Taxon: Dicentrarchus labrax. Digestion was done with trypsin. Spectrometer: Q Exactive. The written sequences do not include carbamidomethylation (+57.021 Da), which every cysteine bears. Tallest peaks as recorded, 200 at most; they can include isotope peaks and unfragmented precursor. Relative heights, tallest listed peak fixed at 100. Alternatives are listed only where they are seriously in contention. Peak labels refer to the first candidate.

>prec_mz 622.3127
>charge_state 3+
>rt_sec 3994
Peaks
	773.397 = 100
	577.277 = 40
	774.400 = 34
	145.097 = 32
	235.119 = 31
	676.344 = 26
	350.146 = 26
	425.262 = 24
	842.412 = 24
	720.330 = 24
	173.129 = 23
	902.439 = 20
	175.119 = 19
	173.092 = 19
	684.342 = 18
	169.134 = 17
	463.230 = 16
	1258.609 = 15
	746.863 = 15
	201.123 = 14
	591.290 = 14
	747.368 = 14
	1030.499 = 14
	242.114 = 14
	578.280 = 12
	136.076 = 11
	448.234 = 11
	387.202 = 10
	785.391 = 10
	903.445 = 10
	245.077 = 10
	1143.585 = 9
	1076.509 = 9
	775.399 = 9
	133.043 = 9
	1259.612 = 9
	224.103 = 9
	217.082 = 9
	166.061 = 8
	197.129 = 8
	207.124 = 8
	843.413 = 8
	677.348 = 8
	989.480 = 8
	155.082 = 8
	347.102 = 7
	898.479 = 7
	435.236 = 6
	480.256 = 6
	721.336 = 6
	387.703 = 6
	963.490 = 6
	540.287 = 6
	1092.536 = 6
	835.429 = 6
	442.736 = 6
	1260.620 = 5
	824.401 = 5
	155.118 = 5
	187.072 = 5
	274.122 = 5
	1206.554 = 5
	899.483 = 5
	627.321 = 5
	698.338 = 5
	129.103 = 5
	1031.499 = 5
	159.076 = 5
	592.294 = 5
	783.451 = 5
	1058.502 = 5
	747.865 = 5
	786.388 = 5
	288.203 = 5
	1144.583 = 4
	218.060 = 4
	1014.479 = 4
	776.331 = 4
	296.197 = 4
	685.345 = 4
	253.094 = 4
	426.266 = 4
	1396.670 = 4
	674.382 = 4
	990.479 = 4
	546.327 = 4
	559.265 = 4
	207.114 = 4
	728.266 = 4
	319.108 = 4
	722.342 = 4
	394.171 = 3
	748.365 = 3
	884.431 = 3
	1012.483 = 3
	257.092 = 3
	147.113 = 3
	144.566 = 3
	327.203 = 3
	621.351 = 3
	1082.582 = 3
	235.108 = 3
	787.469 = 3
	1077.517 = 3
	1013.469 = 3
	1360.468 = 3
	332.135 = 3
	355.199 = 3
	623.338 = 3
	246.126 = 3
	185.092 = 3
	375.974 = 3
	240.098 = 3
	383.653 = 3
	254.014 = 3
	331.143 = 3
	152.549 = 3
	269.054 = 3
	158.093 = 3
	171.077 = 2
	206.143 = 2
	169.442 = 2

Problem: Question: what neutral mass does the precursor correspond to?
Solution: (m/z − 1.00728) × 3 = 1863.916 Da.

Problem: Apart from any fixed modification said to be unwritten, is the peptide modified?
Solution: No, none.

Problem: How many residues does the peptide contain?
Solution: It contains 16 residues.

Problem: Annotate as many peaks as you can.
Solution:
| m/z | ion |
|---|---|
| 175.119 | y1 +R |
| 288.203 | y2 +L |
| 448.234 | y3 +C |
| 577.277 | y4 +E |
| 676.344 | y5 +V |
| 773.397 | y6 +P |
| 387.202 | y6 2+ |
| 902.439 | y7 +E |
| 1030.499 | y8 +Q |
| 1143.585 | y9 +I |
| 1258.609 | y10 +D |
| 698.338 | y11 2+ +H |
| 746.863 | y12 2+ +P |
| 173.092 | b2 +AT |
| 835.429 | b8 |
| 963.490 | b9 +Q |
| 1092.536 | b10 +E |
| 158.093 | y1-NH3 |
| 559.265 | y4-H2O |
| 884.431 | y7-H2O |
| 1012.483 | y8-H2O |
| 1013.469 | y8-NH3 |
| 155.082 | b2-H2O |
| 242.114 | b3-H2O |
| 355.199 | b4-H2O |
| 145.097 | a2 |
| 169.134 | internal PV-CO |
| 173.129 | internal SI-CO |
| 197.129 | internal PV |
| 201.123 | internal SI |
| 207.124 | internal PH-CO |
| 235.119 | internal PH |
| 246.126 | internal CL-CO |
| 253.094 | internal HD |
| 274.122 | internal CL |
| 350.146 | internal PHD |
| 435.236 | internal SIPH |
| 463.230 | internal IPHD |
| 591.290 | internal PHDIQ |
| 720.330 | internal PHDIQE |
| 133.043 | immonium C(cam) |
| 387.703 | y6 2+ isotope |
| 578.280 | y4 isotope |
| 592.294 | internal PHDIQ isotope |
| 677.348 | y5 isotope |
| 721.336 | internal PHDIQE isotope |
| 722.342 | internal PHDIQE 2nd isotope |
| 747.368 | y12 2+ isotope |
| 747.865 | y12 2+ 2nd isotope |
| 748.365 | y12 2+ 3rd isotope |
| 774.400 | y6 isotope |
| 775.399 | y6 2nd isotope |
| 903.445 | y7 isotope |
| 1031.499 | y8 isotope |
| 1144.583 | y9 isotope |
| 1259.612 | y10 isotope |
| 1260.620 | y10 2nd isotope |

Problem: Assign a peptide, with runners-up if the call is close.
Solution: ATSIPHDIQEPVECLR (prob. 99%)

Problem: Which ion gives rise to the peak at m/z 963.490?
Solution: m/z 963.490 is b9: the first 9 residues (ATSIPHDIQ), charge 1+.